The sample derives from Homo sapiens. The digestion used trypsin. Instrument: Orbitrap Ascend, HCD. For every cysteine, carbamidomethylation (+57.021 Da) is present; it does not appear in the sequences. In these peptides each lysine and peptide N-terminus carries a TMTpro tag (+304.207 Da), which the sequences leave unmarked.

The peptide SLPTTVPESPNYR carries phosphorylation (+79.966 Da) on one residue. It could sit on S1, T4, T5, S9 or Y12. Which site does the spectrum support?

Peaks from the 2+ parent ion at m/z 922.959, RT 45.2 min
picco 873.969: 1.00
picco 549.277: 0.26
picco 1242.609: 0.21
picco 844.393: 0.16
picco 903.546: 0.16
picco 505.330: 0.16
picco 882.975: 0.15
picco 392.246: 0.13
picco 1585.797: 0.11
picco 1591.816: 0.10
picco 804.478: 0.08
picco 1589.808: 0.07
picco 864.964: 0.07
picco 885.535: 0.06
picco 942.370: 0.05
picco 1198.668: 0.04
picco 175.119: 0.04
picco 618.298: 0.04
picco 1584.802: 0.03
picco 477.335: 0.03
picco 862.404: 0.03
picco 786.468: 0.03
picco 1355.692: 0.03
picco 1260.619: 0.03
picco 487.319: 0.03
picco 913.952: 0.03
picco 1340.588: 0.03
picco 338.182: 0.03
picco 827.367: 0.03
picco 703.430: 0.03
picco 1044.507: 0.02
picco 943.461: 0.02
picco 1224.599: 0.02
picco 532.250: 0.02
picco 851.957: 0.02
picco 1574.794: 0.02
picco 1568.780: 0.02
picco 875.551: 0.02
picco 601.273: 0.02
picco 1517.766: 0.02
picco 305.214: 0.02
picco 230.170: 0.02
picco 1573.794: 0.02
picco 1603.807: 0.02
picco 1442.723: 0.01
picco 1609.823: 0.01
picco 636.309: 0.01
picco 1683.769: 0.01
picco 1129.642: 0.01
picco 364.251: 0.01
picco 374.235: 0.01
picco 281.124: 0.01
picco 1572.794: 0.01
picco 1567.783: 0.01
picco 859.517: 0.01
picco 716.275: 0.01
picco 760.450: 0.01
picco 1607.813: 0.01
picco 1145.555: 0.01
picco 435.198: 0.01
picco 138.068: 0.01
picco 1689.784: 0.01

Putting the modification on S9 matches y(2) at 338.182 and y(4) at 549.277; putting it on Y12 does not. With the modification on S9 there is a fit to b(5) at 804.478, b(6) at 903.546 and y(7) at 942.370; with it on T5 there is not. b(5) at 804.478, b(6) at 903.546 and y(7) at 942.370 can be explained by S9 but not by T4. The modification sits at S9, so the peptide is SLPTTVPES(+79.97)PNYR.

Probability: 0.99
Fragment ions:
175.119 y(1)
305.214 tag ion
338.182 y(2)
364.251 a(1)
392.246 b(1)
435.198 y(3)-17
477.335 a(2)
487.319 b(2)-18
505.330 b(2)
532.250 y(4)-17
549.277 y(4)
618.298 y(5)-98
703.430 b(4)
716.275 y(5)
786.468 b(5)-18
804.478 b(5)
844.393 y(7)-98
873.969 p-98(2+)
875.551 a(6)
885.535 b(6)-18
903.546 b(6)
913.952 p-18(2+)
942.370 y(7)
943.461 y(8)-98
1044.507 y(9)-98
1129.642 b(8)
1145.555 y(10)-98
1198.668 b(9)-98
1242.609 y(11)-98
1340.588 y(11)
1355.692 y(12)-98